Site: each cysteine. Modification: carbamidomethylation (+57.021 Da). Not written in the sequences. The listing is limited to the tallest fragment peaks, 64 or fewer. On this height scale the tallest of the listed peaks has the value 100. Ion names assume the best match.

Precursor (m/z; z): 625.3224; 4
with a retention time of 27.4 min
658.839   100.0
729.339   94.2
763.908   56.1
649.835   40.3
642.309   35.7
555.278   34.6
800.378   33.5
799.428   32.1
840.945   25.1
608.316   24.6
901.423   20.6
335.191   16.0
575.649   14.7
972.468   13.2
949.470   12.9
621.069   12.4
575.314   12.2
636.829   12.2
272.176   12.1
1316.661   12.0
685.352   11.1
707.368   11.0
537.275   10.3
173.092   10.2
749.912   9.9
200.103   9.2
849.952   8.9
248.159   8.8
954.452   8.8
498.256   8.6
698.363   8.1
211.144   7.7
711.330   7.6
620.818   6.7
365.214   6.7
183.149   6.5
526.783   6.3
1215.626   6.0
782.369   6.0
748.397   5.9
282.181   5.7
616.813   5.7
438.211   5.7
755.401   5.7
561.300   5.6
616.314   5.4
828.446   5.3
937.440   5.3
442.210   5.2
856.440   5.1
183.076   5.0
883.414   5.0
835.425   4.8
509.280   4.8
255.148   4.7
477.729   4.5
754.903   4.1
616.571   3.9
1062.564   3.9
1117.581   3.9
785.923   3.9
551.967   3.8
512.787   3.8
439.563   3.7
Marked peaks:
248.159 y2
335.191 y3
498.256 y4
555.278 y5
642.309 y6
729.339 y7
800.378 y8
901.423 y9
972.468 y10
200.103 b2
438.211 b4
537.275 b5
856.440 b7
526.783 b9^2+
1215.626 b10
608.316 b10^2+
1316.661 b11
658.839 b11^2+
439.563 b11^3+
707.368 b12^2+
763.908 b13^2+
799.428 b14^2+
849.952 b15^2+
711.330 y7-18
782.369 y8-18
883.414 y9-18
442.210 y9-18^2+
954.452 y10-18
477.729 y10-18^2+
183.076 b2-17
649.835 b11-18^2+
698.363 b12-18^2+
754.903 b13-18^2+
755.401 b13-17^2+
840.945 b15-18^2+
509.280 a5
828.446 a7
620.818 precursor-18^4+
621.069 precursor-17^4+
173.092 int. AT
183.149 int. PL-28
211.144 int. PL
282.181 int. PLA
Rank 1: AQTHVYRPVYTPLATASSGYSTK
ID confidence: confident
PTMs: none | Theoretical neutral mass: 2497.2601 Da | Cleavages seen: 17 of 22 | Source protein: Uncharacterized protein (NEZAVI_LOCUS13122, A0A9P0MRR1) | Neutral mass: 2497.260 Da

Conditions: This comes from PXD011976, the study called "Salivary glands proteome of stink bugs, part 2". Sample origin: Nezara viridula. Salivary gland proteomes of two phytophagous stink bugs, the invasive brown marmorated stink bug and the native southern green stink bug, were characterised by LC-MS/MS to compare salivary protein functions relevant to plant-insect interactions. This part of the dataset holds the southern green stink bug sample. Experimental condition: material: salivary glands; sex and stage: mature female; extract: soluble protein extract, trypsin digest. Cleaved with trypsin. Instrument | Q Exactive Plus.